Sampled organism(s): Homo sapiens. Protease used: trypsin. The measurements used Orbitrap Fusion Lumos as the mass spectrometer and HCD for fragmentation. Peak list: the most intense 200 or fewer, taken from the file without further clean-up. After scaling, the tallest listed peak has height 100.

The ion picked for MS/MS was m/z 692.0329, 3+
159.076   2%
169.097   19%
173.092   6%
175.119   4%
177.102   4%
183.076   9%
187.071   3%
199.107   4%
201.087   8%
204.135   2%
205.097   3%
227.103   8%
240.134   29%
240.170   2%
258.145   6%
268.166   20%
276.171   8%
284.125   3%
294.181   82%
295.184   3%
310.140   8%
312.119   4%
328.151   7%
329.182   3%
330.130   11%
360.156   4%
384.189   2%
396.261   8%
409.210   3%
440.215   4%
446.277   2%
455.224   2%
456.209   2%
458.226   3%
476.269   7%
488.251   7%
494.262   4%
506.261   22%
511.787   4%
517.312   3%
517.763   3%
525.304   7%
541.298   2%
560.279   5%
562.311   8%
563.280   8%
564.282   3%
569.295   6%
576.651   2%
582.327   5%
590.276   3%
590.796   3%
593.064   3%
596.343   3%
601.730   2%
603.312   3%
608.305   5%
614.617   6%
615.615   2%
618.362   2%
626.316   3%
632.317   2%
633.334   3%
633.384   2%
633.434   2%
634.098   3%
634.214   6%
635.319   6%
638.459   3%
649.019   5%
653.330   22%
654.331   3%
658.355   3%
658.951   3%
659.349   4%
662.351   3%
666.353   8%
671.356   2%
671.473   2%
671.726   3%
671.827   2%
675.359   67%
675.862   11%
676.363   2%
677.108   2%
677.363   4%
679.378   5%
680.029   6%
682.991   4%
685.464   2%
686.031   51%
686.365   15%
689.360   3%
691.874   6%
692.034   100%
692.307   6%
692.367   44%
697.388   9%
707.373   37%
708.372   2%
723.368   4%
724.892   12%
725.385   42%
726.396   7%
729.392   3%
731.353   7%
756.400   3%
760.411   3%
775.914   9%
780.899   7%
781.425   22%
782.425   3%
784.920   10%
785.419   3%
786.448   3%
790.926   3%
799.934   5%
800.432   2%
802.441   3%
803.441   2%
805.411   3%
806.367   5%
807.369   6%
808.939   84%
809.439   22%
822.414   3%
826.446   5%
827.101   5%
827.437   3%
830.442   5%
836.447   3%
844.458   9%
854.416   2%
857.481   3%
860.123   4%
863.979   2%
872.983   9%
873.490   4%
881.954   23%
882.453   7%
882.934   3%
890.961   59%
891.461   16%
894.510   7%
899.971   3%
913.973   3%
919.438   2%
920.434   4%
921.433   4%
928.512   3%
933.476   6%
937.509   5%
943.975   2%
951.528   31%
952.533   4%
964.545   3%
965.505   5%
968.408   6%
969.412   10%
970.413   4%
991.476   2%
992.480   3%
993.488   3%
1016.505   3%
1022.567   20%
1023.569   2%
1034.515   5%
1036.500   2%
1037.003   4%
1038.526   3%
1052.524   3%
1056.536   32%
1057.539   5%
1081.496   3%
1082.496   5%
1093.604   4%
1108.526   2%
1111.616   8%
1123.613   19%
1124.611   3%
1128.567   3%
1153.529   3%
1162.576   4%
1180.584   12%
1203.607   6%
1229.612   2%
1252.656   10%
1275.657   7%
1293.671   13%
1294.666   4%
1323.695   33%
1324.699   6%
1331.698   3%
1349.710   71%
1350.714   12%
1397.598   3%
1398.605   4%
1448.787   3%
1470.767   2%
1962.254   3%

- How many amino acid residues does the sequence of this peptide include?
  Its length is 19 residues.

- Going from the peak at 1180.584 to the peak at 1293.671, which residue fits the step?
  Gap of 113.087 observed, consistent with residue mass 113.084 for leucine or isoleucine (L/I).

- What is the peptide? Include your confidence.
  EAEKPAVPETAGIKFPDFK
Estimated confidence: firm, 99%

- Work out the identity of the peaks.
  294.181 is y2, 409.210 is y3, 506.261 is y4, 653.330 is y5, 781.425 is y6, 894.510 is y7, 951.528 is y8, 476.269 is y8^2, 1022.567 is y9, 511.787 is y9^2, 1123.613 is y10, 562.311 is y10^2, 1252.656 is y11, 1349.710 is y12, 675.359 is y12^2, 1448.787 is y13, 724.892 is y13^2, 760.411 is y14^2, 808.939 is y15^2, 872.983 is y16^2, 582.327 is y16^3, 937.509 is y17^2, 649.019 is y18^3, 201.087 is b2, 330.130 is b3, 458.226 is b4, 626.316 is b6, 725.385 is b7, 1052.524 is b10, 1180.584 is b12, 590.796 is b12^2, 1293.671 is b13, 784.920 is b15^2, 890.961 is b17^2, 276.171 is y2-18, 488.251 is y4-18, 635.319 is y5-18, 1331.698 is y12-18, 666.353 is y12-18^2, 799.934 is y15-18^2, 863.979 is y16-18^2, 183.076 is b2-18, 312.119 is b3-18, 440.215 is b4-18, 608.305 is b6-18, 707.373 is b7-18, 805.411 is b8-17, 933.476 is b9-18, 1034.515 is b10-18, 517.763 is b10-18^2, 1162.576 is b12-18, 1275.657 is b13-18, 775.914 is b15-18^2, 881.954 is b17-18^2, 173.092 is a2, 697.388 is a7, 686.031 is prec-18^3, 692.034 is prec^3, 169.097 is PA internal, 199.107 is PE-28 internal, 227.103 is PE internal, 240.134 is EK-18 internal, 258.145 is EK internal, 268.166 is PAV internal, 310.140 is PET-18 internal, 328.151 is PET internal, 329.182 is AEK internal, 360.156 is FPD internal, 396.261 is KPAV internal, 446.277 is GIKF internal, 456.209 is PETAG internal, 494.262 is PAVPE internal, 569.295 is PETAGI internal, 295.184 is y2+i, 654.331 is y5+i, 675.862 is y12^2+i, 676.363 is y12^2+2i, 686.365 is prec-18^3+i, 692.367 is prec^3+i, 708.372 is b7-18+i, 782.425 is y6+i, 785.419 is b15^2+i, 800.432 is y15-18^2+i, 809.439 is y15^2+i, 873.490 is y16^2+i, 882.453 is b17-18^2+i, 891.461 is b17^2+i, 952.533 is y8+i, 1023.569 is y9+i, 1124.611 is y10+i, 1294.666 is b13+i, 1350.714 is y12+i